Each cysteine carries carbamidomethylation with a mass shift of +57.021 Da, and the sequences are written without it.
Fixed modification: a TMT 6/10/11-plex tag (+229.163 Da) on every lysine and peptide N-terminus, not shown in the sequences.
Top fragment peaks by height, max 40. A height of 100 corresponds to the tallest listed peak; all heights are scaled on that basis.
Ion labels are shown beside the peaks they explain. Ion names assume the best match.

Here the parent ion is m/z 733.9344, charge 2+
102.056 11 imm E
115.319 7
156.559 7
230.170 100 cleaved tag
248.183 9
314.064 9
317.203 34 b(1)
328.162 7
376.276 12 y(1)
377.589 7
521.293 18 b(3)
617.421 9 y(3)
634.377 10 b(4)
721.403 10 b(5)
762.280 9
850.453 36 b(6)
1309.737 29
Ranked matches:
1) SFGISELQK (prob. 0.99)
Mods: only the fixed ones | Share of listed intensity explained: 74% | Backbone bonds with an ion: 6 of 8 | Observed mass: 1465.854 Da | Cleavage: one end was not made by the enzyme | Stretches of unproven order: F2-G3, L7-Q8

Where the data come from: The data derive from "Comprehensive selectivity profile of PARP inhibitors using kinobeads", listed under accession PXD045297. Organism of origin: Homo sapiens. Conditions of this sample: material: lysate mix of HEK293, K-562, HepG2 cells and placenta; method: kinobeads pull-down, TMT labelled. The protease used was trypsin.